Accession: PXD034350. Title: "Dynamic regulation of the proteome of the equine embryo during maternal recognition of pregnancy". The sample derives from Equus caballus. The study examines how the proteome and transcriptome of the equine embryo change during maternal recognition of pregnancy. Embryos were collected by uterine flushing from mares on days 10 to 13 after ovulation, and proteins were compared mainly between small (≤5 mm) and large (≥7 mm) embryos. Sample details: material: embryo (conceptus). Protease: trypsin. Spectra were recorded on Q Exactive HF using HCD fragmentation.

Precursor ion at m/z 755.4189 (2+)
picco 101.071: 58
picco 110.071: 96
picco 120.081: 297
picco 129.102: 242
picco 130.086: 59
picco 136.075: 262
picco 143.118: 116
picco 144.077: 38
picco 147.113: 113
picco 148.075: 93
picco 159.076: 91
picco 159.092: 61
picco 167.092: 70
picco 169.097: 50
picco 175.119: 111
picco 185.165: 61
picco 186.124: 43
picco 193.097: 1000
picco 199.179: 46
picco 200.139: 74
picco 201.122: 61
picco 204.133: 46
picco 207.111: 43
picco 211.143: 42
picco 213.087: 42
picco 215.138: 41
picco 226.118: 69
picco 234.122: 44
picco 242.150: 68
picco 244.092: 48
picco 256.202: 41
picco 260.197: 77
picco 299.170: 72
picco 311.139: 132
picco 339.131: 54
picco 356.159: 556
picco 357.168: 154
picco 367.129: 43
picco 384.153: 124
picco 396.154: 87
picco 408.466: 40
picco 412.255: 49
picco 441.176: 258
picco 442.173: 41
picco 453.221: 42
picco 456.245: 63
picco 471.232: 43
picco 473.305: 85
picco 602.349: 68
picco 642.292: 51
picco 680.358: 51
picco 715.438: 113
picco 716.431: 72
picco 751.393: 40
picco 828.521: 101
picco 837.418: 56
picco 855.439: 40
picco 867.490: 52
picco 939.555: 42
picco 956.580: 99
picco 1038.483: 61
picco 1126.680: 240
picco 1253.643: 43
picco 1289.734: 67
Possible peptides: {"[Carbamidomethyl]-YYGLQILENVIK": "80%"}
Peak annotations: a1 = 193.097 | a2 = 356.159 | immonium Y = 136.075 | b3 = 441.176 | y1-H2O = 129.102 | y10 = 1126.680 | b2 = 384.153 | y1 = 147.113 | y6 = 715.438 | y7 = 828.521 | y8 = 956.580 | y4 = 473.305 | y2 = 260.197 | internal-GLQ = 299.170 | internal-LQ = 242.150 | y5 = 602.349 | y11 = 1289.734 | internal-LENV = 456.245 | y1-NH3 = 130.086 | immonium Q = 101.071 | internal-GLQI = 412.255 | internal-EN = 244.092 | y8-NH3 = 939.555